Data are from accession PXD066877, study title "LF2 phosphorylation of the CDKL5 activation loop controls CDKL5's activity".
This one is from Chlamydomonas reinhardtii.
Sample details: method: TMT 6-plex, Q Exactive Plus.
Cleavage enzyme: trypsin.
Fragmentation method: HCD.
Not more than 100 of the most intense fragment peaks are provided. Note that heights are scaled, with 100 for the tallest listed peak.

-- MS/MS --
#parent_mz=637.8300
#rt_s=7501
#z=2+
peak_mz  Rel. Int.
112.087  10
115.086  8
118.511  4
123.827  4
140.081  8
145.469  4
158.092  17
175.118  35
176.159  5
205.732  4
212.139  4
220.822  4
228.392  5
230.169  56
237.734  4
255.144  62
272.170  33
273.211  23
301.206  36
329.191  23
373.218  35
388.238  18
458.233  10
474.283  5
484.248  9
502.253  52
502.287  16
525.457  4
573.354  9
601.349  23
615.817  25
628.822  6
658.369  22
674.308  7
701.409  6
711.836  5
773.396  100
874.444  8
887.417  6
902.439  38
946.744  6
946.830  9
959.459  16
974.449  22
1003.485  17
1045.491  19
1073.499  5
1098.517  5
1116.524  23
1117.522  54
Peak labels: 175.118 = y1; 272.170 = y2; 373.218 = y3; 674.308 = y6; 887.417 = y8; 974.449 = y9; 301.206 = b1; 388.238 = b2; 601.349 = b4; 658.369 = b5; 773.396 = b6; 902.439 = b7; 1003.485 = b8; 158.092 = y1-NH3; 255.144 = y2-NH3; 484.248 = y4-H2O; 273.211 = a1; 474.283 = a3; 573.354 = a4; 874.444 = a7; 628.822 = precursor-H2O 2+; 112.087 = immonium R-NH3; 230.169 = tag ion
Top candidate: [+229.1629]-ASNVGDETPR - almost certain, 99%
Theoretical neutral mass: 1273.6465 Da; Mass error: -0.9 ppm; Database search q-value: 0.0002; From protein: Flagellar associated protein (CHLRE_06g285900v5, A0A2K3DQ36); Location: 1829-1838; Species: Chlamydomonas reinhardtii; Observed mass: 1273.645 Da; Order not shown by the fragments: N3-V4